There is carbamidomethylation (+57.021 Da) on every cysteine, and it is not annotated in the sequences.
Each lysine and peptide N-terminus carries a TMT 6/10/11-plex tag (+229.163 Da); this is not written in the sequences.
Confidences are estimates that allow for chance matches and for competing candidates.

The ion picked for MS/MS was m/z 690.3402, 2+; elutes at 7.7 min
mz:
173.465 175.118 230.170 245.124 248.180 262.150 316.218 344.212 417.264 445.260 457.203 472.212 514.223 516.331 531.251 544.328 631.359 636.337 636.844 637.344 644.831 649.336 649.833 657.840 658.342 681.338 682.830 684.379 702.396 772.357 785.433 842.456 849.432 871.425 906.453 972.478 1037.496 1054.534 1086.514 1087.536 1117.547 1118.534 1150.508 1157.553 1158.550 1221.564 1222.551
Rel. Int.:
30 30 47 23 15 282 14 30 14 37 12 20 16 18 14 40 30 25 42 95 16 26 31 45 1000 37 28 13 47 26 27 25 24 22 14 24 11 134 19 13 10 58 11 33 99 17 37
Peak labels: [(175.118, "y1 +R"), (262.150, "y2 +S"), (531.251, "y5 +GPD"), (344.212, "b1 +N"), (445.260, "b2 +T"), (544.328, "b3 +V"), (631.359, "b4 +S"), (702.396, "b5 +A"), (849.432, "b6 +M[+15.9949]"), (906.453, "b7 +G"), (1118.534, "b9 +PD"), (245.124, "y2-NH3"), (457.203, "y4-NH3"), (514.223, "y5-NH3"), (772.357, "y8-CH4SO"), (871.425, "y9-CH4SO"), (972.478, "y10-CH4SO"), (684.379, "b5-H2O"), (785.433, "b6-CH4SO"), (842.456, "b7-CH4SO"), (1054.534, "b9-CH4SO"), (316.218, "a1"), (417.264, "a2"), (516.331, "a3"), (658.342, "prec-CH4SO^2"), (681.338, "prec-H2O^2"), (230.170, "whole tag")]
Suggested sequence: NTVSAM[+15.9949]GPDSR, confident
Theoretical neutral mass: 1378.6714 Da | Explained intensity: 77% | From protein: O-methyltransferase-like protein (CTHT_0039970, G0S8Q5) | Order not shown by the fragments: P8-D9

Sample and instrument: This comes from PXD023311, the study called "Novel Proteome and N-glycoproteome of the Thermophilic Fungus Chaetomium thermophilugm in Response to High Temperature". The sample comes from Thermochaetoides thermophila. Conditions of this sample: strain: CGMCC 3.17990; material: mycelium; medium: CCM medium; time: 3 days growth; temperature: 30, 50 and 55 °C mixed in one TMT set; fraction: 10. The digestion used trypsin. Spectra were recorded on Q Exactive Plus using HCD fragmentation.